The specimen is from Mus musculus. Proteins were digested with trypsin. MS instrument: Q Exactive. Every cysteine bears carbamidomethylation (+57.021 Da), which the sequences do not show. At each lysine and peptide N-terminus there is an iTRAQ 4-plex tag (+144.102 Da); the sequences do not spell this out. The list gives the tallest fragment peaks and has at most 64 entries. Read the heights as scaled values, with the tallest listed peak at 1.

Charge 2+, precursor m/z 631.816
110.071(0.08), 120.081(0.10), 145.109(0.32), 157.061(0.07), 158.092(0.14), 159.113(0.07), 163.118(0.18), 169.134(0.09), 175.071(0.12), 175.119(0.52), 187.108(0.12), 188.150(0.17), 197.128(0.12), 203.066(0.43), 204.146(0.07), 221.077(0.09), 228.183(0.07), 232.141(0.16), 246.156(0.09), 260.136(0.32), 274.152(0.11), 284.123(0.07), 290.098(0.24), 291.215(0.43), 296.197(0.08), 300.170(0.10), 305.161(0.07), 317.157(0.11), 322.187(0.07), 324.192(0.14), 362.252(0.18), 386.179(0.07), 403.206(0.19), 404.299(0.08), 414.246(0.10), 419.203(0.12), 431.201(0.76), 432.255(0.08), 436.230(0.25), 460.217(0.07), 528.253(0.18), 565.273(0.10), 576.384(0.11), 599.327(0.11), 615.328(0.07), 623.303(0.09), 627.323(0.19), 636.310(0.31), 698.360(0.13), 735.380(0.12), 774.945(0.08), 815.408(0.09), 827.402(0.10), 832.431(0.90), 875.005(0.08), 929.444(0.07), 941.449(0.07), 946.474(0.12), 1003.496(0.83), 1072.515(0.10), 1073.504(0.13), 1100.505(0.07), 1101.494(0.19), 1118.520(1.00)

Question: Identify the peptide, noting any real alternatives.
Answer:
1) N[Deamidated]GNPVAENFR - 0.99

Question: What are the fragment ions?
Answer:
imm. F: 120.08
tag ion: 145.11
y1-NH3+: 158.09
internal PV-CO: 169.13
y1+: 175.12
internal PV: 197.13
a1+: 232.14
b1+: 260.14
y2-NH3+: 305.16
b2+: 317.16
y2+: 322.19
a3+: 403.21
y3-NH3+: 419.20
b3+: 431.20
y3+: 436.23
b4+: 528.25
y4+: 565.27
a5+: 599.33
precursor-NH3++: 623.30
b5+: 627.32
y5+: 636.31
b6+: 698.36
y6+: 735.38
y7-NH3+: 815.41
b7+: 827.40
y7+: 832.43
y8-NH3+: 929.44
b8+: 941.45
y8+: 946.47
y9+: 1003.50

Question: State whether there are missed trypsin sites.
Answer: Zero.

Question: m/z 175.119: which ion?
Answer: Ion: y1+. m/z: 175.119. Corresponds to the last residue (R), charge 1+.

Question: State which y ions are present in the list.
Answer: y1, y2, y3, y4, y5, y6, y7, y8 and y9.